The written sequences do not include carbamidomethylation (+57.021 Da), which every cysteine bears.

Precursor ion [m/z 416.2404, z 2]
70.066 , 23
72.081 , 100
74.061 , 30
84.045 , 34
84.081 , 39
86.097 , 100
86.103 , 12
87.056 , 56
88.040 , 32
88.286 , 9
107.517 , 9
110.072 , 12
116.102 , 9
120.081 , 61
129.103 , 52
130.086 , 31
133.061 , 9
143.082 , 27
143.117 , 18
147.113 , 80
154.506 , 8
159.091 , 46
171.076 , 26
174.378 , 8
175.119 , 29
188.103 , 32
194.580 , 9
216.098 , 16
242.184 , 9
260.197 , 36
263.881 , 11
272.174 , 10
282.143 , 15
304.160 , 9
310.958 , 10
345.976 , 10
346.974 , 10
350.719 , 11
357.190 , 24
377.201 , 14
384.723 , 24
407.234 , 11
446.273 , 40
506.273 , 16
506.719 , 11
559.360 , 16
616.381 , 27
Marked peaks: y1 +K (147.113); y2 +L (260.197); y3 +W (446.273); y4 +I (559.360); y5 +G (616.381); b2 +NT (216.098); y1-H2O (129.103); y1-NH3 (130.086); y2-H2O (242.184); a1 (87.056); a2 (188.103); precursor-H2O++ (407.234); internal-GIW (357.190); imm T (74.061); imm K-NH3 (84.081); imm L/I (86.097); imm W (159.091)
Proposed sequence: NTGIWLK [0.99]
Mods: none | Formula: C39H62N10O10 | Monoisotopic mass: 830.4650 Da | Precursor error: +1.5 ppm | Intensity explained: 52% | Cleavages seen: 5 of 6 | Protein's organism: Bacillus atrophaeus | Observed mass: 830.466 Da

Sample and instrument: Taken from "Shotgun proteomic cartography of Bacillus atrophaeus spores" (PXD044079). Organism: Bacillus atrophaeus ATCC 9372. The sample: strain: ATCC 9372; material: spores; extract: SDS-PAGE single band, trypsin digest. Digestion of the proteins employed trypsin. The peptides were measured on Q Exactive HF.